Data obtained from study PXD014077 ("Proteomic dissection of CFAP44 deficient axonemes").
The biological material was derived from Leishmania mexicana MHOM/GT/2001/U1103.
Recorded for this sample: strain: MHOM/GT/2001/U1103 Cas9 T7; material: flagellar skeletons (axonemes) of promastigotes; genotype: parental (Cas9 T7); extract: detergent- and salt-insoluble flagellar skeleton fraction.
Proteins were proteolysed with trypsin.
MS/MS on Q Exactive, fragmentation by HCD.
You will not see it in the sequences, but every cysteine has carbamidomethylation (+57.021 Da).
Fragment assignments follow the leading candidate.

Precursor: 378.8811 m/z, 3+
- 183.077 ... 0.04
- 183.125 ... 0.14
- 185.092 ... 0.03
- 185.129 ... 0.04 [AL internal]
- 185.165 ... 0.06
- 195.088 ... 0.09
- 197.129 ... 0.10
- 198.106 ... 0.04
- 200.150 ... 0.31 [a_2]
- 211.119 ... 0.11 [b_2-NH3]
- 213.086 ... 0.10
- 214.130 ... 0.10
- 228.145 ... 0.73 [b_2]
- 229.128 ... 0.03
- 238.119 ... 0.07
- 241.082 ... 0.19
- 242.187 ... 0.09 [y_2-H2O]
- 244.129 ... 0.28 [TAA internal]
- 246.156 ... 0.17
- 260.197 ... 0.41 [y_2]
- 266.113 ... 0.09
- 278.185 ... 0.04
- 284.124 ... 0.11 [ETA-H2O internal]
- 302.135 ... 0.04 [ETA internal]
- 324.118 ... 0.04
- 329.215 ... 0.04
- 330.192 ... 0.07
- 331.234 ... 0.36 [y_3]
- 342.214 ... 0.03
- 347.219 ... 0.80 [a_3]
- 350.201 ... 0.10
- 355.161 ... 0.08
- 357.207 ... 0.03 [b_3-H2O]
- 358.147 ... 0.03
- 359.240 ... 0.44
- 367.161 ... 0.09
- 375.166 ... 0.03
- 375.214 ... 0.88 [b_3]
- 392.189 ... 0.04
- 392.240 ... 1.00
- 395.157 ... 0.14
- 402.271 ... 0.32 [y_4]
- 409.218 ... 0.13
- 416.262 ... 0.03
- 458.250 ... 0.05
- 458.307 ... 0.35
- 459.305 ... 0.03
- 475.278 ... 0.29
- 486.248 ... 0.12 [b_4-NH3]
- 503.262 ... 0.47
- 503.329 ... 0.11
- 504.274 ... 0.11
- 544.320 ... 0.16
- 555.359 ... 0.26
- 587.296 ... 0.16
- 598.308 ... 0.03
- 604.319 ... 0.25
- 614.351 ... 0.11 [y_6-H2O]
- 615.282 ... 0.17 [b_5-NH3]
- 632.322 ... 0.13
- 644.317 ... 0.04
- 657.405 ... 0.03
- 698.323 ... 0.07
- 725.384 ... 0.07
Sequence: RAFQETAALK [very strong]
Elemental formula: C50H83N15O15
Calculated monoisotopic mass: 1133.6193 Da
Mass error: +1.9 ppm
Backbone bonds with an ion: 5 of 9
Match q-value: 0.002
Source protein: Paraflagellar rod protein 2C (LMXM_16_1430, E9AQV6)
Organism: Leishmania mexicana
Order not fixed by the main ion series: R1-A2, Q4-T6, L9-K10